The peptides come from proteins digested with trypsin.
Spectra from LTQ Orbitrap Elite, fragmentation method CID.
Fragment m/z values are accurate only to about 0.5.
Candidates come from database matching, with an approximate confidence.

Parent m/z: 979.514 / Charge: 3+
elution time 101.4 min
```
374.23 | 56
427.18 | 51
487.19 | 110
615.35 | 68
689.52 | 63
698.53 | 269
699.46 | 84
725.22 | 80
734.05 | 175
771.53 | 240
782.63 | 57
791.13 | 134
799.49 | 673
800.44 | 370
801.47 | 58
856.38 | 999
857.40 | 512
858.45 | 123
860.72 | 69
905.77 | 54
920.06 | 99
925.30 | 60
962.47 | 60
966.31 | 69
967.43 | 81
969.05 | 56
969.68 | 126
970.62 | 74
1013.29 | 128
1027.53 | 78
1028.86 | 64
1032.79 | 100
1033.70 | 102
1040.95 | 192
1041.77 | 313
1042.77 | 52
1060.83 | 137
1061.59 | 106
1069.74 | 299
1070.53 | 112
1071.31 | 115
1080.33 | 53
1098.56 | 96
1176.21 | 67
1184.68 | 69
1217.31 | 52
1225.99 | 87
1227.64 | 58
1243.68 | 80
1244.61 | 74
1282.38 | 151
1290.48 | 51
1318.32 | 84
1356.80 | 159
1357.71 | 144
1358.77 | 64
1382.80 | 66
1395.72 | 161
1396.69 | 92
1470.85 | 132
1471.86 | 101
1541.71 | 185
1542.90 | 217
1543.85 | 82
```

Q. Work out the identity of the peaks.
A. y3+ (374.23); y4+ (487.19); y5+ (615.35); y13++ (698.53); y14++ (734.05); b13++ (771.53); y15++ (791.13); y7+ (799.49); y7+ 13C (800.44); y8+ (856.38); y8+ 13C (857.40); y23+++ (860.72); b16++ (920.06); y9+ (969.68); y9+ 13C (970.62); b8+ (1027.53); y19++ (1033.70); b18++ (1040.95); b19-H2O++ (1060.83); b19++ (1069.74); y10+ (1098.56); y21++ (1176.21); b22++ (1225.99); y11+ (1227.64); b10+ (1243.68); b10+ 13C (1244.61); b23++ (1282.38); y23++ (1290.48); b11+ (1356.80); b11+ 13C (1357.71); y13+ (1395.72); y13+ 13C (1396.69); b12+ (1470.85); b12+ 13C (1471.86); b13+ (1541.71); b13+ 13C (1542.90)

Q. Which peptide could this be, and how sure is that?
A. {"LMIIDWVRDTINAPAEELGPSQLAQR": 0.99}

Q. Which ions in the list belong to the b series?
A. b8, b10, b11, b12, b13, b16, b18, b19, b22 and b23.

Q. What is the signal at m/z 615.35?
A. At m/z 615.35 the ion is y5+, which denotes the last 5 residues (QLAQR), charge 1+.

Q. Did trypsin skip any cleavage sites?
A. 1 left uncut: after R8.